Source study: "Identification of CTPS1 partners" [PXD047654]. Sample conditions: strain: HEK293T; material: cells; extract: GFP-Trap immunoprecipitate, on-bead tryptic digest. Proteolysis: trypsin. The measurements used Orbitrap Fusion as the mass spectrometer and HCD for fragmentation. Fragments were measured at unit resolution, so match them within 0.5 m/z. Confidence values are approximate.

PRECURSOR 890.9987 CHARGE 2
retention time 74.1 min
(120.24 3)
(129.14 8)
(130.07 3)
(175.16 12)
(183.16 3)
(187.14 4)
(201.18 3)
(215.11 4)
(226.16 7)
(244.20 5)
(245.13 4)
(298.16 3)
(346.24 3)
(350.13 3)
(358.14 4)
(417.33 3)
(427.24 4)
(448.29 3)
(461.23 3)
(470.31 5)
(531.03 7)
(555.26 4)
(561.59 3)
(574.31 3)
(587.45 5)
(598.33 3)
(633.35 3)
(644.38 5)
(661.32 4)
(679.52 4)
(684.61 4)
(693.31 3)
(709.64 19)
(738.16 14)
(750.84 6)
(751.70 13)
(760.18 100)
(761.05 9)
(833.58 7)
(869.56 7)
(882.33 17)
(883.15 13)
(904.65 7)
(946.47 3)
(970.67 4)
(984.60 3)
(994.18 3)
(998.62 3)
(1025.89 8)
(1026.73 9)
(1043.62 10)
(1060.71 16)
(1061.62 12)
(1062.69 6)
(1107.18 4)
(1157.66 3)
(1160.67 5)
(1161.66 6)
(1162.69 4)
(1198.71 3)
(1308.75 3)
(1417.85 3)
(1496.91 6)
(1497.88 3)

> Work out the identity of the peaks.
[(760.18, "y12^2+"), (709.64, "y11^2+"), (882.33, "prec-H2O^2+"), (1060.71, "y8"), (738.16, "y5"), (175.16, "y1"), (1061.62, "y8 isotope"), (1043.62, "b9"), (1026.73, "b9-NH3"), (531.03, "y8^2+"), (587.45, "y9^2+"), (946.47, "b8"), (346.24, "b3-H2O"), (693.31, "a6"), (1417.85, "y11")]

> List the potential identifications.
FDTPFLPKPLFFRR [0.99]

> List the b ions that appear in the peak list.
b8 and b9.

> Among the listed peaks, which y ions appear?
y1, y5, y8, y9, y11 and y12.